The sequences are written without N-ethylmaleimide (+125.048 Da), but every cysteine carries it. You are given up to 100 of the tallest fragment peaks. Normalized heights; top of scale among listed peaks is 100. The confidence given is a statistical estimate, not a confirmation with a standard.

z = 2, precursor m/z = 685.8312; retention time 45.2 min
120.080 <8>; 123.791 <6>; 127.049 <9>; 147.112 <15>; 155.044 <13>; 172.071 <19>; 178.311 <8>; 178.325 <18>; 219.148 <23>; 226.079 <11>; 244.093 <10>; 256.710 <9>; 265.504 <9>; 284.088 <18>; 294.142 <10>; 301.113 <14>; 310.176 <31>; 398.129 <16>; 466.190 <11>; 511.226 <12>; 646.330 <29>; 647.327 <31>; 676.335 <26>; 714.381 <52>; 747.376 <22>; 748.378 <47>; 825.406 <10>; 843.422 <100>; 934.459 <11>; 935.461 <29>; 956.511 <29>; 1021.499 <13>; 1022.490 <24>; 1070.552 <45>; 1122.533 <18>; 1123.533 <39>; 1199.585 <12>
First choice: GNENIEYQIYK
P(correct): 99%
Formula: C61H91N15O21
Monoisotopic mass: 1369.6514 Da
Mass error: -2.6 ppm
Explained intensity: 49%
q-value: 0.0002
Neutral mass: 1369.648 Da
Order not fixed by the main ion series: G1-N2, Y7-I9
Explained peaks: y1+ 147.112, b2-NH3+ 155.044, b2+ 172.071, internal-NE-H2O 226.079, internal-NE 244.093, b3-NH3+ 284.088, b3+ 301.113, y2+ 310.176, b4-NH3+ 398.129, y5+ 714.381, y6-H2O+ 825.406, y6+ 843.422, y7+ 956.511, y8+ 1070.552, y9+ 1199.585

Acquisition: The study covers Yarrowia lipolytica and Rhodotorula toruloides. The sample: strain: IFO0880; material: cells; method: label-free data-dependent acquisition, Orbitrap Fusion Lumos. Enzymatic digestion was performed using trypsin. Precursors were fragmented using HCD.